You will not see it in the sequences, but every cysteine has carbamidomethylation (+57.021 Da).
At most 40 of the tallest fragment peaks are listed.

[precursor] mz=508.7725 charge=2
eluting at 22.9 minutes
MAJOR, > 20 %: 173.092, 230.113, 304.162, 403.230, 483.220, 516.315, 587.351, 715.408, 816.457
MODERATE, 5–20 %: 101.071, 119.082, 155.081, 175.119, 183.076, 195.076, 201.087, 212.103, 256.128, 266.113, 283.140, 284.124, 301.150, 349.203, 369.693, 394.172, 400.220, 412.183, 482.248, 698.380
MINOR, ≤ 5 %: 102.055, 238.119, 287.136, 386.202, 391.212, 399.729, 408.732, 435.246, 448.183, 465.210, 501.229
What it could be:
* EATQAIVER (0.99)
Mods: none | Formula: C42H73N13O16 | Calculated mass: 1015.5298 Da | Error: +0.6 ppm | Intensity explained: 85% | Backbone bonds with an ion: 7 of 8 | Order taken from the database: E1-A2
Labelled peaks: imm. Q at 101.071, a1 at 102.055, a2 at 173.092, y1 at 175.119, b2-H2O at 183.076, b2 at 201.087, int TQ-H2O at 212.103, int TQ at 230.113, int ATQ-H2O at 283.140, b3-H2O at 284.124, y2-NH3 at 287.136, int ATQ at 301.150, y2 at 304.162, y6-H2O(2+) at 349.203, y3-NH3 at 386.202, y7-H2O(2+) at 399.729, y7-NH3(2+) at 400.220, y3 at 403.230, y7(2+) at 408.732, b4-H2O at 412.183, y8-H2O(2+) at 435.246, b5-H2O at 483.220, b5 at 501.229, y4 at 516.315, y5 at 587.351, y6-NH3 at 698.380, y6 at 715.408, y7 at 816.457

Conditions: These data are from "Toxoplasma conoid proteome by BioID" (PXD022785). The sample comes from Toxoplasma gondii RH. The study sought to identify conoid-associated proteins in Toxoplasma gondii tachyzoites by proximity biotinylation (BioID). Three apical bait proteins (SAS6L, RNG2, MORN3) were fused to the biotin ligase BirA*, and streptavidin-enriched proteins were compared with those from the untagged parental line by label-free spectral counting. Proteolytic enzyme: trypsin. Mass spectrometer: Q Exactive.